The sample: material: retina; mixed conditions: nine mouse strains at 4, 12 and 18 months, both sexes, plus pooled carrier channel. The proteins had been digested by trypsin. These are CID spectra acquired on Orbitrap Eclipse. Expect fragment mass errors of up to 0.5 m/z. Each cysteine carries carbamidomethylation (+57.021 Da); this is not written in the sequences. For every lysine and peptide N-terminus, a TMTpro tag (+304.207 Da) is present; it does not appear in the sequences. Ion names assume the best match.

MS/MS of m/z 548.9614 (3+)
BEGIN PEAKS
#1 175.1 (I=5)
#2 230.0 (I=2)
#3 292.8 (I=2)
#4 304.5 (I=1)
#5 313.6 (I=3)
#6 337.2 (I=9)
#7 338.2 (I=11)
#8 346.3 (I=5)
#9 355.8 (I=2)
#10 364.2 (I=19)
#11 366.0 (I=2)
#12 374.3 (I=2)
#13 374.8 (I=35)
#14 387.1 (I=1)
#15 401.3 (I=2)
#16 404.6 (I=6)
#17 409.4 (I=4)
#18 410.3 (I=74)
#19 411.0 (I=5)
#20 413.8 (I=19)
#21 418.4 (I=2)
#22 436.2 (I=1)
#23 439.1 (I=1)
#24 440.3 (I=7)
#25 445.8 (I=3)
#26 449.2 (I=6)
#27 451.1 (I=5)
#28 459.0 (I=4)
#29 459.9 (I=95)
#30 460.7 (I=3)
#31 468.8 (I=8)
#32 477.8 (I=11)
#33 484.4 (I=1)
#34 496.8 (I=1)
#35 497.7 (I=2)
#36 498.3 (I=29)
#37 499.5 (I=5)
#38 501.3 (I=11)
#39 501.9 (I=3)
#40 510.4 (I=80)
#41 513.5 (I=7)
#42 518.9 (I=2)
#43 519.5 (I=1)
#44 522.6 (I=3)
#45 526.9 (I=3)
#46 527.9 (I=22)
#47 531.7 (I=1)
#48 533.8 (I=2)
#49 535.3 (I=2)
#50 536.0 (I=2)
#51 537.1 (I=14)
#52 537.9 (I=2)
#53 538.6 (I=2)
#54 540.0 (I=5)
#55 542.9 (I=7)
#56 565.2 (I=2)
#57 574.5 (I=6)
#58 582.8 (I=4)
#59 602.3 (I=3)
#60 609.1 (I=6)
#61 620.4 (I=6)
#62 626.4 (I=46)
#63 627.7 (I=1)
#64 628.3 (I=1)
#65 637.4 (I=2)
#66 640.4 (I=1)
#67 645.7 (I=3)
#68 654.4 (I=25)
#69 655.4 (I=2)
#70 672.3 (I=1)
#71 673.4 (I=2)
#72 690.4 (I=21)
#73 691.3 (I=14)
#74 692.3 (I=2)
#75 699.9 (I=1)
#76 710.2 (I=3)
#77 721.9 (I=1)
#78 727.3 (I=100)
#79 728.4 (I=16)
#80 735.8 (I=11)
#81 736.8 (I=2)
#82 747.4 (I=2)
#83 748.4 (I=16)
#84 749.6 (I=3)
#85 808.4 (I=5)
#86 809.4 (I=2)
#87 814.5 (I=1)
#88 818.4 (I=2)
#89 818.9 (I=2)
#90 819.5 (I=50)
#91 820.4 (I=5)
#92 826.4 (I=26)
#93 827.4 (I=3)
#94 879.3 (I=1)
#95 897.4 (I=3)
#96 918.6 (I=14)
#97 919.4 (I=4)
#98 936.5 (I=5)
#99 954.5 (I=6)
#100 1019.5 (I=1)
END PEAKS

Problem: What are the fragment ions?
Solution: y1 175.1 | y4²⁺ 313.6 | y2 338.2 | y5²⁺ 364.2 | b5²⁺ 374.8 | b6²⁺ 410.3 | y6²⁺ 413.8 | b1 418.4 | y7²⁺ 449.2 | b7²⁺ 459.9 | y8²⁺ 477.8 | y3 498.3 | y3 M+1 499.5 | b2-H2O or b8-H2O²⁺ 501.3 | b8²⁺ 510.4 | y9²⁺ 513.5 | b9²⁺ 574.5 | b3 620.4 | y4 626.4 | b10²⁺ 654.4 | y5 727.3 | y5 M+1 728.4 | b11²⁺ 735.8 | b5 748.4 | b5 M+1 749.6 | y6-H2O 808.4 | b6 819.5 | b6 M+1 820.4 | y6 826.4 | y6 M+1 827.4 | y7 897.4 | b7 918.6 | b7 M+1 919.4 | y8 954.5

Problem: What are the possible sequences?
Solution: LTTAGAVTQCYR, secure, 99%

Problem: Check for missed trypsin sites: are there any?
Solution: No missed sites.

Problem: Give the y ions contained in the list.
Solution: y1, y2, y3, y4, y5, y6, y7, y8 and y9.

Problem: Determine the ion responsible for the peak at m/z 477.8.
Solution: m/z 477.8 corresponds to y8²⁺, i.e. the last 8 residues (GAVTQCYR), charge 2+.

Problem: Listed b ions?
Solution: b1, b3, b5, b6, b7, b8, b9, b10 and b11.